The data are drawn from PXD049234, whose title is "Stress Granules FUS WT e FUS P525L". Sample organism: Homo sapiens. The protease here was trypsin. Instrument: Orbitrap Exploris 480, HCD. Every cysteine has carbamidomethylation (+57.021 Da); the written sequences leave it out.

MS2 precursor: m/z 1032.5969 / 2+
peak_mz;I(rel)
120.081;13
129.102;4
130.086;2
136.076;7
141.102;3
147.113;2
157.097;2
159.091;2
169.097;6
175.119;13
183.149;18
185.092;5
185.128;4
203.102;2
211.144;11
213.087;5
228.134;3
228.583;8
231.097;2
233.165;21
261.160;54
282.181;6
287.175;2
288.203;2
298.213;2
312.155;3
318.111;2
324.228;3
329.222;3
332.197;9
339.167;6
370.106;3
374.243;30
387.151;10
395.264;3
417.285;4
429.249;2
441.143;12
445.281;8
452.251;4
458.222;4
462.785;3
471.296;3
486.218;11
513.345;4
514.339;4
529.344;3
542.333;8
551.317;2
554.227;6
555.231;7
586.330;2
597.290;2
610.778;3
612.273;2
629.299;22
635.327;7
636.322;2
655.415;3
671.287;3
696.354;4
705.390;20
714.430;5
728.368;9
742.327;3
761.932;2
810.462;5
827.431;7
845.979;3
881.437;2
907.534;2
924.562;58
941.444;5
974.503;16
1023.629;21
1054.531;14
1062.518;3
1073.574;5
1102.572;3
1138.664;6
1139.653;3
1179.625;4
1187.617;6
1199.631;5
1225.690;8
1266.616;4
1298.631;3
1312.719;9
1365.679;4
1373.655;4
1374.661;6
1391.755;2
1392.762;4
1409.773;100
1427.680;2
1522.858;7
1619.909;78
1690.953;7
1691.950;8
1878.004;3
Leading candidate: LFLAPLPSSDVPLGQQLLR [99%]
Modifications: none; Formula: C96H158N24O26; Monoisotopic mass: 2063.1779 Da; Precursor mass error: +0.6 ppm; Share of listed intensity explained: 69%; Bond coverage: 14 of 18; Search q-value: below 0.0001; Protein match: Arf-GAP with GTPase, ANK repeat and PH domain-containing protein 3 (AGAP3, Q96P47); Protein's organism: Homo sapiens; Order not shown by the fragments: L1-F2, P12-L13, G14-Q15, Q16-L17
Assigned peaks:
120.08,imm(F)
141.10,internal-AP-CO
157.10,internal-PS-CO
169.10,internal-AP
175.12,y1
183.15,internal-PL-CO
185.09,internal-PS
185.13,internal-LA
211.14,internal-PL
233.17,a2
261.16,b2
282.18,internal-LAP
288.20,y2
312.16,internal-DVP
332.20,internal-FLA
374.24,b3
387.15,internal-PSSD
395.26,internal-LAPL
417.29,a4
429.25,internal-FLAP
445.28,b4
486.22,internal-PSSDV
514.34,a5
529.34,y4
542.33,b5
597.29,internal-PLPSSD
655.42,b6
705.39,y13++
714.43,y6
761.93,y14++
810.46,y15++
845.98,y16++
907.53,y8-NH3
924.56,y8
1023.63,y9
1138.66,y10
1225.69,y11
1312.72,y12
1391.76,y13-H2O
1409.77,y13
1522.86,y14
1619.91,y15
1690.95,y16
1691.95,y16 isotope
Probable co-eluting peptide: ASIFHQQELPDVTEEALNVFVVPGQGDR [z=3] - y6 629.30, y7 728.37, y8 827.43, b8 941.44, y9 974.50, b9 1054.53, y10 1073.57, y11 1187.62, b11 1266.62, b12 1365.68